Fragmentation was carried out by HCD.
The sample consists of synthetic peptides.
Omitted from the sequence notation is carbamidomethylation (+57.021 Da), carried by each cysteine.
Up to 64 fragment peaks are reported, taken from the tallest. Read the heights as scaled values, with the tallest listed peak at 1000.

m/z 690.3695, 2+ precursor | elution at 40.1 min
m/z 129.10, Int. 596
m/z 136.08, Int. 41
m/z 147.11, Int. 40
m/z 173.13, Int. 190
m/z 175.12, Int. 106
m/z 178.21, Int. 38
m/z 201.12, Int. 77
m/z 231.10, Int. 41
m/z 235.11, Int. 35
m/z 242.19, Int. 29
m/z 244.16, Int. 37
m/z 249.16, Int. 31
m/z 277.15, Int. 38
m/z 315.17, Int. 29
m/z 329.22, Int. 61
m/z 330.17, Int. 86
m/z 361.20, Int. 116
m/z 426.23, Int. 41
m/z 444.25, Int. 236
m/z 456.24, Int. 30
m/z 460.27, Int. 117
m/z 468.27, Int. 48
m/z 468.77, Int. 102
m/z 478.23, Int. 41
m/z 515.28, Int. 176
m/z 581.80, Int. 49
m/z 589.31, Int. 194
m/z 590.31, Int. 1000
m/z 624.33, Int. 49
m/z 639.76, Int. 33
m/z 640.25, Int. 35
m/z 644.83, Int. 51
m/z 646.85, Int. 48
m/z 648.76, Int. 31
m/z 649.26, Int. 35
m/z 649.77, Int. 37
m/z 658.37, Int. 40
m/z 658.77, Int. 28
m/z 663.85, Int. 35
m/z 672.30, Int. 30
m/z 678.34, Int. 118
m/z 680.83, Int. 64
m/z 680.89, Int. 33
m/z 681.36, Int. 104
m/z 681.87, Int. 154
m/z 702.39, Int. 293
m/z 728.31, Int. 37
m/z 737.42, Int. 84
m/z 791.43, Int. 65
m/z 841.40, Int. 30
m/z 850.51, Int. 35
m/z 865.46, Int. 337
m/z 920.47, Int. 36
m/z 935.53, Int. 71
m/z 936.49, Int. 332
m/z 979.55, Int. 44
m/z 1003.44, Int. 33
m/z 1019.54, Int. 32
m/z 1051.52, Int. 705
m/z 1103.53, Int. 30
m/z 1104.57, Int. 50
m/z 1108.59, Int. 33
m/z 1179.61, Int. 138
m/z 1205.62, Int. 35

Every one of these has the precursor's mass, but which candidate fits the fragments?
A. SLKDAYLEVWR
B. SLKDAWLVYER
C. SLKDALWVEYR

Choice A, SLKDAYLEVWR. b and y ion matches: 20 for A, 12 for B and 12 for C.

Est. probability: 99%
Labelled peaks: 175.12 [y1], 361.20 [y2], 460.27 [y3], 589.31 [y4], 702.39 [y5], 865.46 [y6], 936.49 [y7], 1051.52 [y8], 1179.61 [y9], 590.31 [y9^2], 646.85 [y10^2], 201.12 [b2], 329.22 [b3], 444.25 [b4], 515.28 [b5], 678.34 [b6], 791.43 [b7], 920.47 [b8], 1019.54 [b9], 1205.62 [b10], 581.80 [y9-NH3^2], 426.23 [b4-H2O], 173.13 [a2], 681.36 [precursor-H2O^2], 235.11 [internal AY], 242.19 [internal LK], 249.16 [internal YL-CO], 277.15 [internal YL], 315.17 [internal KDA], 478.23 [internal KDAY], 136.08 [immonium Y], 681.87 [precursor-H2O^2 iso1]